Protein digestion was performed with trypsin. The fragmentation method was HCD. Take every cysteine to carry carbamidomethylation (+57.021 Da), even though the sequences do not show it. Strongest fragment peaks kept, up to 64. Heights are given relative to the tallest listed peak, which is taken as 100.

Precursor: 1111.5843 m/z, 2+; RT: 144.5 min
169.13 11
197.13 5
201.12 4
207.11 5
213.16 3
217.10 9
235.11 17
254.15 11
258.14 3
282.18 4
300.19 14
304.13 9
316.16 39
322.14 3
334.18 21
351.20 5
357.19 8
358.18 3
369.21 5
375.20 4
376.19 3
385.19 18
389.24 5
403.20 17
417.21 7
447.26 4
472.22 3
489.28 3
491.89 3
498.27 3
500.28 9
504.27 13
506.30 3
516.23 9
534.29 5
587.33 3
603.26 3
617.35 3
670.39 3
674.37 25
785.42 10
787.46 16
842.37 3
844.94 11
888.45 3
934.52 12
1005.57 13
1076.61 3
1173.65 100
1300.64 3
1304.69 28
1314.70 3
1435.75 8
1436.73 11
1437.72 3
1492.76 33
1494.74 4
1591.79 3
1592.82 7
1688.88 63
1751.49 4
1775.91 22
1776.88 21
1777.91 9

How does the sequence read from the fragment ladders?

Precursor record: m/z 1111.5843 | charge 2+ | neutral mass 2221.154 Da.

Reading from the C-terminal end, the y series starts at water plus a proton (19.018):
y? 389.24: +370.22 = a stretch of undetermined residues
y? 504.27: +115.03 = D
y? 617.35: +113.08 = L/I
y? 674.37: +57.02 = G
y? 787.46: +113.09 = L/I
y? 934.52: +147.06 = F
y? 1005.57: +71.05 = A
y? 1076.61: +71.04 = A
y? 1173.65: +97.04 = P
y? 1304.69: +131.04 = M
y? 1435.75: +131.06 = M
y? 1492.76: +57.01 = G
y? 1688.88: +196.12 = a gap consistent with P + V
y? 1775.91: +87.03 = S
Remaining mass between the last y ion and MH+: 446.25 = a stretch of undetermined residues

b series, reading in from the N-terminus, initial value a proton (1.007):
b2 235.11: +234.10 = a gap consistent with A + Y, or F + S, or H + P
b3 334.18: +99.07 = V
b4 447.26: +113.08 = L/I
b5 534.29: +87.03 = S

So far the sequence reads (234.10 Da)VLS(196.12 Da)GMMPAAFLGLD(370.22 Da), with masses in place of the unread parts. Any L could be I.

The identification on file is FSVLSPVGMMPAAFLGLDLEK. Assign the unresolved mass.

234.10 Da is FS, whose residues add up to 234.100.
196.12 Da is PV, whose residues add up to 196.121.
370.22 Da is LEK, whose residues add up to 370.222.
The peptide's calculated mass is 2221.153 Da.

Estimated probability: 99%
Peak annotations: 169.13: internal PV-CO; 197.13: internal PV; 201.12: internal LS; 207.11: a2; 213.16: internal VL; 217.10: b2-H2O; 235.11: b2; 254.15: internal PVG; 258.14: y2-H2O; 282.18: internal SVL-H2O; 300.19: internal SVL; 316.16: b3-H2O; 334.18: b3; 385.19: internal PVGM; 389.24: y3; 447.26: b4; 500.28: internal PAAFL; 504.27: y4; 506.30: a5; 516.23: internal PVGMM; 534.29: b5; 587.33: y11++; 617.35: y5; 674.37: y6; 787.46: y7; 844.94: y16++; 888.45: y17++; 934.52: y8; 1005.57: y9; 1076.61: y10; 1173.65: y11; 1304.69: y12; 1435.75: y13; 1492.76: y14; 1688.88: y16; 1775.91: y17